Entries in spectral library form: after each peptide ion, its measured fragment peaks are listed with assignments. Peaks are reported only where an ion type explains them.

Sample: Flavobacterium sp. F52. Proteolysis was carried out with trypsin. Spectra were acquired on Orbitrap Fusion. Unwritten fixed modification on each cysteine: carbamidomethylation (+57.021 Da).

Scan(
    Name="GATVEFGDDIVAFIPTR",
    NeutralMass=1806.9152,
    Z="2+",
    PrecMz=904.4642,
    peak_mz=[1479.74,1350.70,1203.64,1146.61,1104.52,1031.58,988.44,987.44,916.56,895.46,803.47,704.41,633.37,605.30,587.28,577.29,486.30,458.22,440.21,430.23,373.22,329.18,311.17,276.17],
    I=[6.9,12.8,23.4,8.7,3.6,4.6,4.9,4.3,11.6,9.1,49.3,53.0,33.5,12.2,12.6,6.6,40.9,29.6,31.5,5.2,100.0,5.4,19.9,5.9],
    label=["y13","y12","y11","y10","b11","y9","b10-H2O iso1","b10-H2O","y8","precursor-H2O^2+","y7","y6","y5","b6","b6-H2O","a6","y4","b5","b5-H2O","a5","y3","b4","b4-H2O","y2"]
)
Estimated confidence: confident